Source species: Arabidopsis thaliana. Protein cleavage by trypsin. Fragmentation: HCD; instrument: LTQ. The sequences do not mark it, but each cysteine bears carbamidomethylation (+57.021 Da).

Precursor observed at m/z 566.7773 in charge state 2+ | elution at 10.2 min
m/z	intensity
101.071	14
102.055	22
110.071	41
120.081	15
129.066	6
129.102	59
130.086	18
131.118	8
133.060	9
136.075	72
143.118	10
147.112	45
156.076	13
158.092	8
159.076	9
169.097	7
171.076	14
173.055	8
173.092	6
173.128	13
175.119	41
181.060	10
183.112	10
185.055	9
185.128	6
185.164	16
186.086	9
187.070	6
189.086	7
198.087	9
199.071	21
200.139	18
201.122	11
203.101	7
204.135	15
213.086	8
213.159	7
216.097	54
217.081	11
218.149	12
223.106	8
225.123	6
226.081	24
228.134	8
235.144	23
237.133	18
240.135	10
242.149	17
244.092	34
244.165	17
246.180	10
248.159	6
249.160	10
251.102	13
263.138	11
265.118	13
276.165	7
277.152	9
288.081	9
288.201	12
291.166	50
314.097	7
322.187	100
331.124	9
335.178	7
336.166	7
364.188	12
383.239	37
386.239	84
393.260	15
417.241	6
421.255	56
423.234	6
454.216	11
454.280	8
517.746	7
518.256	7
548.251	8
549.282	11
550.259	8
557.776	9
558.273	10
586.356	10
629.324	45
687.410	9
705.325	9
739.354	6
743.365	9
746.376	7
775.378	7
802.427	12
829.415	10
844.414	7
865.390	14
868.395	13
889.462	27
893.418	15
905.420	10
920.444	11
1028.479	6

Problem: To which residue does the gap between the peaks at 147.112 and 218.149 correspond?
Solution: Gap of 71.037 observed, consistent with residue mass 71.037 for alanine (A).

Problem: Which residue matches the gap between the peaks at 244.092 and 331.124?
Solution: That is a gap of 87.032, so it matches serine (S) (residue mass 87.032).

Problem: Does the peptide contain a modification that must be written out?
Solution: No, nothing to report.

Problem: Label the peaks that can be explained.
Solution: 147.112 (y1), 218.149 (y2), 386.239 (y4), 586.356 (y6), 802.427 (y8), 889.462 (y9), 244.092 (b2), 331.124 (b3), 129.102 (y1-H2O), 130.086 (y1-NH3), 200.139 (y2-H2O), 201.122 (y2-NH3), 226.081 (b2-H2O), 314.097 (b3-NH3), 216.097 (a2), 557.776 (precursor-H2O(2+)), 240.135 (int(PAA)), 102.055 (imm. E), 558.273 (precursor-H2O(2+)+i)

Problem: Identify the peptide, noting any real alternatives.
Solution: NESDTSIPAAK [99%]

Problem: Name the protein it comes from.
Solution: P-loop containing nucleoside triphosphate hydrolases superfamily protein (At4g28000, A0A1P8B5P0), residues 471 to 481 (shared; other genes: 2).

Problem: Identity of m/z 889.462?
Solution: The ion y9 gives the peak at m/z 889.462; it corresponds to the last 9 residues (SDTSIPAAK), charge 1+.

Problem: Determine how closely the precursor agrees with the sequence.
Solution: Calculation gives m/z 566.7777, hence an error of -0.6 ppm.